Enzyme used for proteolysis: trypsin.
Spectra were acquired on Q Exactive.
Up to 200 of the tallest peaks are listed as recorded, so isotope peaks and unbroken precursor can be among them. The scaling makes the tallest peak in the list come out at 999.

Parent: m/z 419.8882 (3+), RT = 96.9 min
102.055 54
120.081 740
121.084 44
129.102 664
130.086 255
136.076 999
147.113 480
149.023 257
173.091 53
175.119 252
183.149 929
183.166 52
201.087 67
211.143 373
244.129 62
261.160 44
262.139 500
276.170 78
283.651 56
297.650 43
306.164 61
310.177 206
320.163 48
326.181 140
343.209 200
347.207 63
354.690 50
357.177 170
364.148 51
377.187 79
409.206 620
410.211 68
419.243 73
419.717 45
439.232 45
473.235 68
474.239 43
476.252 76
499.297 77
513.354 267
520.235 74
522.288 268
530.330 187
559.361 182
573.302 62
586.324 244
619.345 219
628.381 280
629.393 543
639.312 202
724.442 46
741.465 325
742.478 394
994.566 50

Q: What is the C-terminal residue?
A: Residue: lysine (K).

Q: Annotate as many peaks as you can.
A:
- 147.11: y1 +K
- 262.14: y2 +D
- 409.21: y3 +F
- 522.29: y4 +I
- 619.35: y5 +P
- 310.18: y5²⁺
- 276.17: b2 +FK
- 347.21: b3 +A
- 476.25: b4 +E
- 639.31: b5 +Y
- 320.16: b5²⁺
- 129.10: y1-H2O
- 130.09: y1-NH3
- 244.13: y2-H2O
- 173.09: internal AE-CO
- 183.15: internal PI-CO
- 201.09: internal AE
- 211.14: internal PI
- 261.16: internal IF
- 364.15: internal AEY
- 473.24: internal PIFD
- 102.06: immonium E
- 120.08: immonium F
- 136.08: immonium Y
- 121.08: immonium F isotope
- 410.21: y3 isotope
- 474.24: internal PIFD isotope

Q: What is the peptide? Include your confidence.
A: {"FKAEYPIFDK": 0.99}

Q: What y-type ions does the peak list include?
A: y1, y2, y3, y4 and y5.